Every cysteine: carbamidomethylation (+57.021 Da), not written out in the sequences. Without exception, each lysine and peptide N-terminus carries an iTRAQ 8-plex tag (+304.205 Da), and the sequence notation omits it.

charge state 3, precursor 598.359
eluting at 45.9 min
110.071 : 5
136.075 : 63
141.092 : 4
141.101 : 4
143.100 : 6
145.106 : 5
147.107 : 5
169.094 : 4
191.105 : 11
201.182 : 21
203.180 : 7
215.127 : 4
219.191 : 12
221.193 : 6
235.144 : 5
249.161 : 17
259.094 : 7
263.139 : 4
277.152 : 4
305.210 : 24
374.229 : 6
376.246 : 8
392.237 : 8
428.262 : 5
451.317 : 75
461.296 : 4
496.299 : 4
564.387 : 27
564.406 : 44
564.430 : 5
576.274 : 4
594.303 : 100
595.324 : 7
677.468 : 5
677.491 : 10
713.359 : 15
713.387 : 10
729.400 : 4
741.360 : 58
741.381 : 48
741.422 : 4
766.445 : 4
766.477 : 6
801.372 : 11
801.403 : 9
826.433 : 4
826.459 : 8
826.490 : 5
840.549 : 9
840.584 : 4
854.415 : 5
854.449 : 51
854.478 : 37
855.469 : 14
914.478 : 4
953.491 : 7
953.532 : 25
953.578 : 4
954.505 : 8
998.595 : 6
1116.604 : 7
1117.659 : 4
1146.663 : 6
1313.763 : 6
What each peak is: 451.317: y1 +K, 564.406: y2 +L, 677.491: y3 +I, 840.549: y4 +Y, 392.237: b1 +S, 594.303: b3 +SD, 741.381: b4 +F, 854.449: b5 +L, 953.532: b6 +V, 1116.604: b7 +Y, 826.459: a5, 235.144: internal-VY-CO, 263.139: internal-VY, 136.075: Imm-Y
Rank 1: SSDFLVYILK
Conf.: 0.99
Theoretical neutral mass: 1792.0596 Da
Matched intensity: 50%
Bond coverage: 8 of 9
Precursor neutral mass: 1792.055 Da

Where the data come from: The sample was prepared from Arachis hypogaea. The sample: run type: fraction series; material: shell; extract: high-pH reversed-phase peptide fraction; itraq channels: mixed treatment conditions. For digestion, trypsin was used. The mass spectrometer was TripleTOF 5600.